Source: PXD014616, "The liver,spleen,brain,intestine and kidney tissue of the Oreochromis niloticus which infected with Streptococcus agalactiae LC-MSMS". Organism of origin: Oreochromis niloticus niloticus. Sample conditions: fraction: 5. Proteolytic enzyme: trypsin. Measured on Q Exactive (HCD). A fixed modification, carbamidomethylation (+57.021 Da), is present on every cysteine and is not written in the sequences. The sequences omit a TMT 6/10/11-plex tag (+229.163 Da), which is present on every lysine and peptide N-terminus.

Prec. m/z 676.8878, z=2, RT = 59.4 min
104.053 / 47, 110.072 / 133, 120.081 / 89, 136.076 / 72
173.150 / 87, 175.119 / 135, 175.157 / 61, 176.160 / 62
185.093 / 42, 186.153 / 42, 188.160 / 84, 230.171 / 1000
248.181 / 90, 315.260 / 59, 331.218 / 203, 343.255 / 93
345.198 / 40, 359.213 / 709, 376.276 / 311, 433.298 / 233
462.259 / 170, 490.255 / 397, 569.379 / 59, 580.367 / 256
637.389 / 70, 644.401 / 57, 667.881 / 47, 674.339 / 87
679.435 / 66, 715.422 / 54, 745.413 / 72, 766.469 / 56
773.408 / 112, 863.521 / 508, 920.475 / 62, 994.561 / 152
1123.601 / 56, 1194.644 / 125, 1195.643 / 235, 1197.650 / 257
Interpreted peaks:
mz,ion
376.276,y1+ +K
433.298,y2+ +G
580.367,y3+ +F
679.435,y4+ +V
766.469,y5+ +S
863.521,y6+ +P
994.561,y7+ +M
359.213,b1+ +E
490.255,b2+ +M
674.339,b4+ +PS
773.408,b5+ +V
920.475,b6+ +F
331.218,a1+
462.259,a2+
745.413,a5+
667.881,p-H2O++
185.093,int PS
104.053,imm. M
120.081,imm. F
230.171,tag ion
Candidate: EMPSVFGK (high)
Modified residues: only the fixed ones
Monoisotopic mass: 1351.7576 Da
Precursor mass error: +2.6 ppm
Share of listed intensity explained: 71%
Backbone bonds with an ion: 7 of 7
Residues whose order the peaks leave open: none